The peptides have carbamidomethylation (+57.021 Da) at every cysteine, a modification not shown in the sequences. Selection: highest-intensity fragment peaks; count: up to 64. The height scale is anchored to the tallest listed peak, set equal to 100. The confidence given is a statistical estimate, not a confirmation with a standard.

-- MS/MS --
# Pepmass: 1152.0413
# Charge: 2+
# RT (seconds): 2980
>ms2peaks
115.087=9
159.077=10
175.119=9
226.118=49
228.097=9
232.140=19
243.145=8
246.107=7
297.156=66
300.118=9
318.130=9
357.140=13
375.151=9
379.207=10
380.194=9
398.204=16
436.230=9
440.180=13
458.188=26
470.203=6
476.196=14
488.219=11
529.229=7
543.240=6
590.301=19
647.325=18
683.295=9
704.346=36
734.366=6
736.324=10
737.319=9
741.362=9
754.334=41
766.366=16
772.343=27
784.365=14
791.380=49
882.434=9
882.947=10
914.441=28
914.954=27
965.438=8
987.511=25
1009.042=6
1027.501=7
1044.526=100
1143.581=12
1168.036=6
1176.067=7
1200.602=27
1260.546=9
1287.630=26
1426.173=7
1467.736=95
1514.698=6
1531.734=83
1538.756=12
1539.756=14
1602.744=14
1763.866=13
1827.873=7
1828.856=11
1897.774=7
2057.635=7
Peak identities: b(2)+ at 159.077; y(1)+ at 175.119; int. PQ at 226.118; b(3)-H2O+ at 228.097; y(2)+ at 232.140; b(3)+ at 246.107; int. PQA at 297.156; int. SET-H2O at 300.118; int. SET at 318.130; b(4)-H2O+ at 357.140; b(4)+ at 375.151; y(3)+ at 379.207; int. TPQA at 398.204; y(4)+ at 436.230; b(5)-H2O+ at 458.188; b(5)+ at 476.196; int. PM(ox)SGV at 488.219; y(6)+ at 590.301; y(7)+ at 647.325; b(7)-H2O+ at 683.295; y(8)+ at 704.346; y(17)-CH4SO++ at 734.366; b(8)-H2O+ at 754.334; y(17)++ at 766.366; b(8)+ at 772.343; y(9)+ at 791.380; y(20)++ at 914.441; y(11)+ at 987.511; y(12)-NH3+ at 1027.501; y(12)+ at 1044.526; y(13)+ at 1143.581; y(14)+ at 1200.602; y(15)+ at 1287.630; y(17)-CH4SO+ at 1467.736; y(17)-NH3+ at 1514.698; y(17)+ at 1531.734; y(18)-CH4SO+ at 1538.756; y(18)-CH4SO+ isotope at 1539.756; y(18)+ at 1602.744; y(20)-CH4SO+ at 1763.866; y(20)+ at 1827.873
Call: TGSETPQAPM(ox)SGVGPVSGGPGGFGR
Reliability: 99%
Modifications: oxidation on M10; Formula: C96H151N29O35S; Theoretical neutral mass: 2302.0648 Da; Mass error: +1.4 ppm; Intensity explained: 82%; Backbone bonds with an ion: 19 of 24; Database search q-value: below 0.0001; Taxon: Homo sapiens; Observed mass: 2302.068 Da

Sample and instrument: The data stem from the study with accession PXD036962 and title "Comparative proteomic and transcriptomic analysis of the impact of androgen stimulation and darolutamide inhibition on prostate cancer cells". The sample originates from Homo sapiens. VCaP cells lysed in 5% SDS, trypsin digestion (S-trap), high-pH reverse phase fractionation into 6 fractions, 2 h nanoLC-MS/MS on Q Exactive Plus, label-free quantification with MaxQuant. Sample details: strain: VCaP; material: prostate cancer cell line. The proteins had been digested by trypsin. Fragmentation was carried out by HCD, with Q Exactive Plus as the instrument.